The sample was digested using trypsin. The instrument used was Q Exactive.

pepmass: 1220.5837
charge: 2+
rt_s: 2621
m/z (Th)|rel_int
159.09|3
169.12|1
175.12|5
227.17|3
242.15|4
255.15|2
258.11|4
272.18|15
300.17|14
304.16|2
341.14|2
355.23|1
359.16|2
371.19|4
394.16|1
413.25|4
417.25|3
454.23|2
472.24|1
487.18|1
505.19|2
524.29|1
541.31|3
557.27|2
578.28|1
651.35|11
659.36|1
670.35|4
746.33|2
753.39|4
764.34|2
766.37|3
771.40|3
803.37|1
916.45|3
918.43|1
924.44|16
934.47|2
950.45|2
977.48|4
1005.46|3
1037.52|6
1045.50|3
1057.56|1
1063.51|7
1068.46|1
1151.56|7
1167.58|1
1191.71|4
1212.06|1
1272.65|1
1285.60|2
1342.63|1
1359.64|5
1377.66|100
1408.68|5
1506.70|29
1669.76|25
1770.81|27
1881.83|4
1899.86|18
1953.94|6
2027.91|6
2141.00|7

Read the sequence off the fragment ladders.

With a charge of 2+, the precursor at m/z 1220.5837 amounts to 2439.153 Da as a neutral molecule.

Reading the y ions from the C-terminus, with water plus a proton (19.018) as the start:
y1 175.12: +156.10 = R
y2 304.16: +129.04 = E
y3 417.25: +113.09 = L/I
y5 651.35: +234.10 = a gap that may be A + Y, or F + S, or H + P (this step gives no order)
y6 766.37: +115.02 = D
y8 924.44: +158.07 = a gap that may be A + S, or G + T (this step gives no order)
y9 1037.52: +113.08 = L/I
y10 1151.56: +114.04 = N
y12 1377.66: +226.10 = a gap that may be E + P (this step gives no order)
y13 1506.70: +129.04 = E
y14 1669.76: +163.06 = Y
y15 1770.81: +101.05 = T
y16 1899.86: +129.05 = E
y17 2027.91: +128.05 = Q
y18 2141.00: +113.09 = L/I
From the final y ion to the whole peptide (MH+): 299.16 = a gap that may be L/I + W (this step gives no order)

Starting from a proton (1.007), the b series reads from the N-terminus:
b2 300.17: +299.16 = a gap that may be L/I + W (this step gives no order)
b3 413.25: +113.08 = L/I
b4 541.31: +128.06 = Q
b5 670.35: +129.04 = E
b6 771.40: +101.05 = T
b7 934.47: +163.07 = Y
b8 1063.51: +129.04 = E

That gives [gap 299.16]LQETYE[gap 226.10]NL[gap 158.07]D[gap 234.10]LER; these steps do not settle the rest. Any L could be I.

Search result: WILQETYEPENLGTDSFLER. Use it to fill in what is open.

299.16 Da is WI, whose residues add up to 299.163.
226.10 Da is PE, whose residues add up to 226.095.
158.07 Da is GT, whose residues add up to 158.069.
234.10 Da is SF, whose residues add up to 234.100.
The whole peptide comes to 2439.159 Da, against 2439.153 measured.

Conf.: 0.99
Fragment assignments: 159.09 -> imm(W), 175.12 -> y1, 242.15 -> internal LQ, 258.11 -> internal QE, 272.18 -> a2, 300.17 -> b2, 304.16 -> y2, 341.14 -> internal PEN, 355.23 -> internal ILQ, 359.16 -> internal QET, 371.19 -> internal LQE, 394.16 -> internal ETY, 413.25 -> b3, 417.25 -> y3, 454.23 -> internal PENL, 472.24 -> internal LQET, 524.29 -> b4-NH3, 541.31 -> b4, 651.35 -> y5, 670.35 -> b5, 753.39 -> b6-H2O, 766.37 -> y6, 771.40 -> b6, 916.45 -> b7-H2O, 924.44 -> y8, 934.47 -> b7, 1005.46 -> y17-H2O(2+), 1037.52 -> y9, 1045.50 -> b8-H2O, 1063.51 -> b8, 1151.56 -> y10, 1212.06 -> parent-NH3(2+), 1359.64 -> y12-H2O, 1377.66 -> y12, 1506.70 -> y13, 1669.76 -> y14, 1770.81 -> y15, 1881.83 -> y16-H2O, 1899.86 -> y16, 2027.91 -> y17, 2141.00 -> y18